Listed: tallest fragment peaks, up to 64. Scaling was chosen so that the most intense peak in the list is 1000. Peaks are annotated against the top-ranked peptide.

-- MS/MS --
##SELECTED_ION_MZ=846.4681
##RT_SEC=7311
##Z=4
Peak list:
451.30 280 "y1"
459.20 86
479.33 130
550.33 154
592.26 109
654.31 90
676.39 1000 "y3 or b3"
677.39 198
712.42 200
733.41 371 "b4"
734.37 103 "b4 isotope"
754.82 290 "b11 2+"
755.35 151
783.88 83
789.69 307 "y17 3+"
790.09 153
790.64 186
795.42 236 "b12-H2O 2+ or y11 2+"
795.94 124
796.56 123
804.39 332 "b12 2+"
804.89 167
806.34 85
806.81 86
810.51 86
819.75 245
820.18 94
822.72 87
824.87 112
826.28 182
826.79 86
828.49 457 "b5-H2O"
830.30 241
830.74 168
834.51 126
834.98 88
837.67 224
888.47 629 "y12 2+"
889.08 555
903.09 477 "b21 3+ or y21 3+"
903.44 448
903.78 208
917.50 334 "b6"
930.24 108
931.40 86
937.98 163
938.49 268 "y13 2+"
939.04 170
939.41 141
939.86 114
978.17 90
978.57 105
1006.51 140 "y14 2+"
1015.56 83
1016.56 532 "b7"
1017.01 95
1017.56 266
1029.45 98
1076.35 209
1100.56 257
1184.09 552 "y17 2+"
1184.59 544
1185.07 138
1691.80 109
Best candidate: [+304.2071]-EELGLAVPEEHVWGLLRPVYDPQK[+304.2071]
Certainty: 99%
Alternatives: nothing close
Mods: a TMTpro tag on the N-terminus and a TMTpro tag on K24
Calculated mass: 3381.8582 Da
Backbone bonds with an ion: 7 of 23
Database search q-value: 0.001
Measured neutral mass: 3381.843 Da

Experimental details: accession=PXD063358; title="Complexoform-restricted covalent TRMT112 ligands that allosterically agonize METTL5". The biological source of the sample is Homo sapiens. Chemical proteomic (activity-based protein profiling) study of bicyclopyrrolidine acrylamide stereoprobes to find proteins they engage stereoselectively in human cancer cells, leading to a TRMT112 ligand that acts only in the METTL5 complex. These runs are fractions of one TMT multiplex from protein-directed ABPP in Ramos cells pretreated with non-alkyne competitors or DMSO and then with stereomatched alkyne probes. Conditions of this sample: strain: Ramos; material: cells; extract: streptavidin enrichment of probe-labelled proteins (protein-directed ABPP); method: TMT multiplex, MS3, Orbitrap; multiplexed conditions: DMSO or competitors FWG-1A, FWG-1B, FWG-2A, FWG-2B (50 µM, 3 h) followed by alkyne probes FWG-3A, FWG-3B, FWG-4A, FWG-4B (10 µM, 1 h); fraction: 10. Digestion: trypsin. Tandem mass spectra were obtained by CID. Low-resolution MS/MS; allow 0.5 m/z on fragment masses.